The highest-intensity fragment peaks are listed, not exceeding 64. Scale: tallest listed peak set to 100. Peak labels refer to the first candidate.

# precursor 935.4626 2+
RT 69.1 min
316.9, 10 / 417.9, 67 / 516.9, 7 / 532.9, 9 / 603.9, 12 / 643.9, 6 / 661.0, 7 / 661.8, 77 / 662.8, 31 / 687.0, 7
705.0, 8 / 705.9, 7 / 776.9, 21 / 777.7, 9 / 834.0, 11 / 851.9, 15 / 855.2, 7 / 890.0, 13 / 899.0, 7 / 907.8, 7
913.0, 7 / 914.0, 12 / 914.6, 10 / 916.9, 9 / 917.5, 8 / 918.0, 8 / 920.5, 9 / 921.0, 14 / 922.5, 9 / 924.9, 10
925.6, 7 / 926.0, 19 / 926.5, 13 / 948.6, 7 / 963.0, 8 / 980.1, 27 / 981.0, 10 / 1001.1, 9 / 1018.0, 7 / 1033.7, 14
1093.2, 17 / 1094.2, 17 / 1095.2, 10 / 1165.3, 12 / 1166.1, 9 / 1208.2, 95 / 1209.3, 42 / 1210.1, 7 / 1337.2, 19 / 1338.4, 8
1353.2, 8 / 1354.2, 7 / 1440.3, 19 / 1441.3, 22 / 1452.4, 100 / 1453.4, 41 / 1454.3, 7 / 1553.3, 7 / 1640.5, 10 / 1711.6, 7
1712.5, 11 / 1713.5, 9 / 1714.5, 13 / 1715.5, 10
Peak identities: {"y(3)": 417.9, "y(4)": 532.9, "y(5)": 661.8, "y(6)": 776.9, "y(7)": 890.0, "y(8)": 1018.0, "y(11)": 1353.2, "y(12)": 1440.3, "y(13)": 1553.3, "b(1)": 316.9, "b(3)": 516.9, "b(4)": 603.9, "b(5)": 705.0, "b(7)": 980.1, "b(8)": 1093.2, "b(9)": 1208.2, "b(10)": 1337.2, "b(11)": 1452.4, "y(5)-H2O": 643.9, "y(8)-NH3": 1001.1, "b(5)-H2O": 687.0, "b(6)-H2O": 834.0, "p-H2O^2": 926.0, "y(5) 13C": 662.8, "y(6) 13C": 777.7, "b(7) 13C": 981.0, "b(9) 13C": 1209.3, "b(10) 13C": 1338.4, "y(11) 13C": 1354.2, "b(11) 13C": 1453.4}
Top hit: [+229.1629]-SISSTFQIDEDGWR
Assignment confidence: 0.99
Next best: none in contention
Modified residues: a TMT 6/10/11-plex tag on the N-terminus
Calculated monoisotopic mass: 1868.9107 Da
Intensity explained: 68%
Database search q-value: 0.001
Precursor neutral mass: 1868.911 Da
Stretches of unproven order: G12-R14

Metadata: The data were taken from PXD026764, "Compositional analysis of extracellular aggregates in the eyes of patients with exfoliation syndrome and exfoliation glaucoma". Sample from Homo sapiens. Capsules decellularized, lysed in SDS, S-trap trypsin digestion, TMT 11-plex labeling, pH 9 reversed-phase step elution by ACN percentage, then low-pH C18 nanoLC on Orbitrap Fusion with MS3 reporter detection. Recorded for this sample: material: lens capsule; fraction: 23% acetonitrile elution step. Digested with trypsin. MS2 spectra: CID, acquired on Orbitrap Fusion. Fragment masses are of low resolution, good to about 0.5 m/z.